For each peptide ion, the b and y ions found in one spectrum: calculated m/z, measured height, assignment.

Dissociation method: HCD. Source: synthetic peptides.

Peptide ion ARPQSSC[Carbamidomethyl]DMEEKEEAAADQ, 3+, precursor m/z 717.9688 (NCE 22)
1) 147.076;73 = y1
2) 228.146;15 = b2
3) 262.103;79 = y2
4) 333.140;20 = y3
5) 394.179;1 = b7(2+)
6) 404.178;8 = y4
7) 451.693;4 = b8(2+)
8) 453.257;4 = b4
9) 475.215;6 = y5
10) 495.722;1 = y9(2+)
11) 517.213;5 = b9(2+)
12) 540.289;3 = b5
13) 581.734;6 = b10(2+)
14) 604.257;1 = y6
15) 627.321;4 = b6
16) 646.256;3 = b11(2+)
17) 710.303;2 = b12(2+)
18) 733.300;1 = y7
19) 774.825;9 = b13(2+)
20) 787.352;6 = b7
21) 839.346;24 = b14(2+)
22) 861.395;3 = y8
23) 874.864;41 = b15(2+)
24) 902.378;16 = b8
25) 910.383;58 = b16(2+)
26) 945.901;72 = b17(2+)
27) 962.880;1 = y17(2+)
28) 990.437;4 = y9
29) 1003.415;100 = b18(2+)
30) 1033.419;10 = b9
31) 1119.480;2 = y10
32) 1162.462;8 = b10
33) 1250.521;1 = y11
34) 1291.504;13 = b11
35) 1419.599;1 = b12

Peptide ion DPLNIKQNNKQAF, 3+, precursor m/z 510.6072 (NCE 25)
1) 166.086;38 = y1
2) 213.087;24 = b2
3) 237.123;11 = y2
4) 326.171;17 = b3
5) 361.185;1 = y6(2+)
6) 365.182;2 = y3
7) 405.229;1 = b7(2+)
8) 425.214;2 = y7(2+)
9) 440.214;12 = b4
10) 462.251;1 = b8(2+)
11) 489.262;19 = y8(2+)
12) 493.277;6 = y4
13) 519.272;1 = b9(2+)
14) 545.804;30 = y9(2+)
15) 553.298;8 = b5
16) 583.320;3 = b10(2+)
17) 602.825;100 = y10(2+)
18) 607.320;4 = y5
19) 647.349;8 = b11(2+)
20) 659.367;80 = y11(2+)
21) 681.393;1 = b6
22) 682.868;22 = b12(2+)
23) 707.894;5 = y12(2+)
24) 721.363;4 = y6
25) 849.421;4 = y7
26) 977.516;2 = y8

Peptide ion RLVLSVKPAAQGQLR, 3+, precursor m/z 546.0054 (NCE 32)
1) 175.119;10 = y1
2) 270.192;1 = b2
3) 285.192;1 = b5(2+)
4) 288.203;2 = y2
5) 369.261;2 = b3
6) 398.774;1 = b7(2+)
7) 416.262;1 = y3
8) 420.738;94 = y8(2+)
9) 447.300;13 = b8(2+)
10) 473.283;19 = y4
11) 482.345;7 = b4
12) 482.819;6 = b9(2+)
13) 484.785;11 = y9(2+)
14) 518.337;2 = b10(2+)
15) 569.377;24 = b5
16) 601.342;19 = y5
17) 668.445;61 = b6
18) 672.379;37 = y6
19) 674.907;2 = b13(2+)
20) 740.454;1 = y14(2+)
21) 743.416;29 = y7
22) 796.540;64 = b7
23) 840.469;100 = y8
24) 968.564;3 = y9

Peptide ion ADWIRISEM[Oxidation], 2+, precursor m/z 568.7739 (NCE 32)
1) 166.053;100 = y1
2) 187.071;21 = b2
3) 295.096;13 = y2
4) 321.672;1 = b5(2+)
5) 373.151;28 = b3
6) 378.214;1 = b6(2+)
7) 382.128;14 = y3
8) 421.730;1 = b7(2+)
9) 475.742;11 = y7(2+)
10) 486.251;3 = b8(2+)
11) 495.212;7 = y4
12) 533.255;1 = y8(2+)
13) 642.336;31 = b5
14) 651.313;66 = y5
15) 755.420;11 = b6
16) 764.397;58 = y6
17) 842.452;17 = b7
18) 950.476;28 = y7
19) 971.495;27 = b8
20) 1065.503;6 = y8

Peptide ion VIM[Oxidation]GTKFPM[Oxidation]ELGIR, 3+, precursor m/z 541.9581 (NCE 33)
1) 175.119;13 = y1
2) 213.160;45 = b2
3) 229.658;1 = y4(2+)
4) 288.203;2 = y2
5) 294.179;1 = y5(2+)
6) 345.224;21 = y3
7) 360.195;12 = b3
8) 367.697;1 = y6(2+)
9) 416.223;36 = y7(2+)
10) 458.309;19 = y4
11) 489.758;7 = y8(2+)
12) 519.262;1 = b9(2+)
13) 553.805;15 = y9(2+)
14) 587.351;16 = y5
15) 604.329;8 = y10(2+)
16) 632.840;45 = y11(2+)
17) 646.359;1 = b6
18) 706.357;100 = y12(2+)
19) 734.387;6 = y6
20) 762.899;6 = y13(2+)
21) 793.428;2 = b7
22) 831.439;69 = y7
23) 978.508;25 = y8
24) 1106.603;4 = y9
25) 1207.650;1 = y10
26) 1264.672;1 = y11

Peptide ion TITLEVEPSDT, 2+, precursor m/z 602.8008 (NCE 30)
1) 120.066;29 = y1
2) 215.139;100 = b2
3) 235.092;19 = y2
4) 316.187;18 = b3
5) 322.124;4 = y3
6) 419.177;88 = y4
7) 429.271;19 = b4
8) 548.220;16 = y5
9) 558.313;14 = b5

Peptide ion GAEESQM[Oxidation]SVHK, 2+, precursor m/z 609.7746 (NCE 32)
1) 129.066;59 = b2
2) 147.113;86 = y1
3) 258.108;53 = b3
4) 284.172;39 = y2
5) 470.272;45 = y4
6) 545.745;50 = y9(2+)
7) 617.308;36 = y5
8) 832.398;100 = y7
9) 961.441;54 = y8

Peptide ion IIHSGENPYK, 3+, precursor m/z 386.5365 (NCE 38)
1) 147.113;91 = y1
2) 204.118;33 = y3(2+)
3) 310.176;80 = y2
4) 364.234;45 = b3
5) 407.229;100 = y3
6) 508.288;9 = b5
7) 521.272;5 = y4
8) 707.336;7 = y6
9) 751.373;10 = b7
10) 794.368;25 = y7